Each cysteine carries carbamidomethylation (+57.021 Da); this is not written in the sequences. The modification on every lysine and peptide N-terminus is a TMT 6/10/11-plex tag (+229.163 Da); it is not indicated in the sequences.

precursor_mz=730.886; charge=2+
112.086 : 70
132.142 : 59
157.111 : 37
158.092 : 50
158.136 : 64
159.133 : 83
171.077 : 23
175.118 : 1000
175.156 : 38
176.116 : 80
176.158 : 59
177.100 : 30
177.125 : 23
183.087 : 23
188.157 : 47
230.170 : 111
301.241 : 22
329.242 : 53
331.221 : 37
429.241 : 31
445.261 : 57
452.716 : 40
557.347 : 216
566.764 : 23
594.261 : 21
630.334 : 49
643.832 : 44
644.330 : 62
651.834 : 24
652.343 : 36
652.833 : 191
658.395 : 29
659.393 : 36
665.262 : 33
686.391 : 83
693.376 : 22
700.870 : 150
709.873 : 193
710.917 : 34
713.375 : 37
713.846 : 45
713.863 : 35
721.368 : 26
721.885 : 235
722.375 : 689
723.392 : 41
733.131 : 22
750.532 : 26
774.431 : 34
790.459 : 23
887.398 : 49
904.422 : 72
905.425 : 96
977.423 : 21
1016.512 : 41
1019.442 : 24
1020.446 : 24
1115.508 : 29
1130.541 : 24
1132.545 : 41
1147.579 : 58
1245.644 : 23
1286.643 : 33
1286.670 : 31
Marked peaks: 175.118 y1 +R | 331.221 y2 +R | 445.261 y3 +N | 904.422 y7 | 452.716 y7 2+ | 1019.442 y8 +D | 1132.545 y9 +L | 566.764 y9 2+ | 329.242 b1 +V | 557.347 b3 +LD | 686.391 b4 +E | 1016.512 b7 +SNE | 1130.541 b8 +N | 1286.643 b9 +R | 643.832 b9 2+ | 158.092 y1-NH3 | 887.398 y7-NH3 | 1115.508 y9-NH3 | 301.241 a1 | 658.395 a4 | 721.885 precursor-H2O 2+ | 722.375 precursor-NH3 2+ | 112.086 imm R-NH3 | 230.170 tag ion | 644.330 b9 2+ M+1 | 1020.446 y8 M+1
Best hit: VLDESNENRR [99%]
Modified residues: only the fixed ones
Elemental formula: C56[13C]4H102N19[15N]O22
Theoretical neutral mass: 1459.7582 Da
Matched intensity: 62%
Bonds covered: 7 of 9
From protein: Clathrin heavy chain (HaLaN_25106, A0A699ZW24)
Position in protein: 21-30
Observed mass: 1459.757 Da
Residues the ladder does not order: S5-E7

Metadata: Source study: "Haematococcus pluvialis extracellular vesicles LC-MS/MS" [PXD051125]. Conditions of this sample: organism: Haematococcus pluvialis; material: extracellular vesicles from culture medium; treatment: high light (350 µmol/m2/s) and sodium acetate (45 mM) stress; extract: exosome protein extraction kit, tryptic peptides; method: TMT labelling, HPLC fractionation, LC-MS/MS. The digest was prepared with trypsin.